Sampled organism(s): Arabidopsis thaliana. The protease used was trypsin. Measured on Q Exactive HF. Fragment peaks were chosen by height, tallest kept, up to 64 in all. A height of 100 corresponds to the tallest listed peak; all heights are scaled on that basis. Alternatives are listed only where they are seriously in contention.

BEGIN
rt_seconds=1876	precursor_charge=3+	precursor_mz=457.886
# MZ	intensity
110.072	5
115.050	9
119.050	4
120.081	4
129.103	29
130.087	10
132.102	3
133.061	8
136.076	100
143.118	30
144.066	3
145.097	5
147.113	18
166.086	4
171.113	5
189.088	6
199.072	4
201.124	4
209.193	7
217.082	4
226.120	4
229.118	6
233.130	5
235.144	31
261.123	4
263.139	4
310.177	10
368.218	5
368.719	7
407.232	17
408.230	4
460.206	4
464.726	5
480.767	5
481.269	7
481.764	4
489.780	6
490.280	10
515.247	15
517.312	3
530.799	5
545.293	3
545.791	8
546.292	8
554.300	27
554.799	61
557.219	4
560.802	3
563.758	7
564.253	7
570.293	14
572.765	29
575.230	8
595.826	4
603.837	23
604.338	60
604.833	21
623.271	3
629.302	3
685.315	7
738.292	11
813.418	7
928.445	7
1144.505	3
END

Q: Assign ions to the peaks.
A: 147.11 is y1, 310.18 is y2, 407.23 is y3, 570.29 is y4, 685.32 is y5, 813.42 is y6, 928.45 is y7, 464.73 is y7²⁺, 515.25 is y8²⁺, 1144.51 is y9, 572.77 is y9²⁺, 629.30 is y10²⁺, 115.05 is b2, 129.10 is y1-H2O, 130.09 is y1-NH3, 563.76 is y9-H2O²⁺, 564.25 is y9-NH3²⁺, 460.21 is internal-DTDK, 136.08 is Imm-Y

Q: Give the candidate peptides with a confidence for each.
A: GGIDTDKDYPYK
How sure: 99%

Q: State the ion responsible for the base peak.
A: Ion Imm-Y is the peak at m/z 136.076: the immonium ion of tyrosine.

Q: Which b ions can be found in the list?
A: b2.